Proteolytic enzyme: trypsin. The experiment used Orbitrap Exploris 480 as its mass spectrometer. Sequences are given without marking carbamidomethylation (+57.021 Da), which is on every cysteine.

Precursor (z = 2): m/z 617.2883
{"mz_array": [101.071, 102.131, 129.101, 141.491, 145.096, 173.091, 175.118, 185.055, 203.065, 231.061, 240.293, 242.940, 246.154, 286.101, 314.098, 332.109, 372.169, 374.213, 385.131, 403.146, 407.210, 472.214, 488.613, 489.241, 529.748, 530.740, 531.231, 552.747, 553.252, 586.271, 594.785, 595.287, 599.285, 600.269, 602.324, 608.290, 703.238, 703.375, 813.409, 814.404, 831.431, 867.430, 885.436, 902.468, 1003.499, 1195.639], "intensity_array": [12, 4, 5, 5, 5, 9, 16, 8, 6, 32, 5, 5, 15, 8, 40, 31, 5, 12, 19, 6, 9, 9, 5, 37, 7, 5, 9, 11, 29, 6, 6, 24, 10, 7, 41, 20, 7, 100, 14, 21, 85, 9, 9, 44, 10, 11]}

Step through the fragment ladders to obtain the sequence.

The precursor is at m/z 617.2883, its charge is 2+, and its neutral mass is 1232.562 Da.

y ions read from the C-terminal end; the starting point is water plus a proton (19.018):
y1 175.118: +156.100 = R
y2 246.154: +71.036 = A
y4 489.241: +243.087 = possibly D + Q, or E + N, or G + W
y5 602.324: +113.083 = L/I
y6 703.375: +101.051 = T
y7 831.431: +128.056 = Q
y8 902.468: +71.037 = A
Remainder from the last y ion to MH+: 331.10 = an open gap

b ladder (N-terminus first), start = proton (1.007):
b2 231.061: +230.054 = a mass that would fit D + D
b3 332.109: +101.048 = T
b4 403.146: +71.037 = A

Putting the steps together: <gap 230.054>TAQTL<gap 243.087>AR. This is not a full sequence. Each L may be isoleucine.

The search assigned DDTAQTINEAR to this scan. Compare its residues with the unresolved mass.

- DD: calculated 230.054, observed 230.054
- NE: calculated 243.086, observed 243.087
The peptide's calculated mass is 1232.563 Da.

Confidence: 0.99
Interpreted peaks:
m/z 703.375: y6
m/z 831.431: y7
m/z 902.468: y8
m/z 602.324: y5
m/z 314.098: b3-H2O
m/z 489.241: y4
m/z 231.061: b2
m/z 332.109: b3
m/z 814.404: y7-NH3
m/z 608.290: p-H2O 2+
m/z 385.131: b4-H2O
m/z 175.118: y1
m/z 246.154: y2
m/z 813.409: y7-H2O
m/z 101.071: immonium Q
m/z 173.091: internal TA
m/z 885.436: y8-NH3
m/z 407.210: y7-H2O 2+
m/z 472.214: y4-NH3
m/z 203.065: a2
m/z 403.146: b4
m/z 145.096: internal TA-CO